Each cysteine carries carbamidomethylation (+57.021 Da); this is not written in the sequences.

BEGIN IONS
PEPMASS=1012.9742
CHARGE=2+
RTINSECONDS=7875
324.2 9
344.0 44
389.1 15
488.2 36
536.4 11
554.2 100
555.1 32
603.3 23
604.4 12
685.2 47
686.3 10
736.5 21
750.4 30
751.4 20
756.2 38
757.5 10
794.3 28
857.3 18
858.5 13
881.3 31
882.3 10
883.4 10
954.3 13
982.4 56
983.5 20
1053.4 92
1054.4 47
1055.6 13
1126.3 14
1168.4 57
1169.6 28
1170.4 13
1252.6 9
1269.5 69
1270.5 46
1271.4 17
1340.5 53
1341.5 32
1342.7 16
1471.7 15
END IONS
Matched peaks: y3 at 389.1, y4 at 488.2, y5 at 603.3, y6 at 750.4, y7 at 881.3, y8 at 982.4, y9 at 1053.4, y10 at 1168.4, y11 at 1269.5, y12 at 1340.5, y13 at 1471.7, y13^2 at 736.5, y14^2 at 794.3, b3 at 324.2, b5 at 554.2, b6 at 685.2, b7 at 756.2, b8 at 857.3, b9-H2O at 954.3, b11-H2O at 1126.3, b5 isotope at 555.1, y5 isotope at 604.4, b6 isotope at 686.3, y7 isotope at 882.3, y8 isotope at 983.5, y9 isotope at 1054.4, y10 isotope at 1169.6, y11 isotope at 1270.5, y12 isotope at 1341.5
Proposed peptide: (pyro)-QVIDDMATDATMFDVNKK (confidence 99%)
Calculated mass: 2023.9231 Da | Error: +5.3 ppm | Share of listed intensity explained: 85% | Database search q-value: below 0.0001 | Protein: Uncharacterized lipoprotein YdcL (ydcL, P64452) | Location: 205-222 | Observed mass: 2023.934 Da

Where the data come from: The sample originates from Escherichia coli. Sample conditions: material: cells. Peptides were generated by digestion with trypsin. Instrument and fragmentation method: LTQ Orbitrap Elite, CID. Fragments were measured at unit resolution, so match them within 0.5 m/z.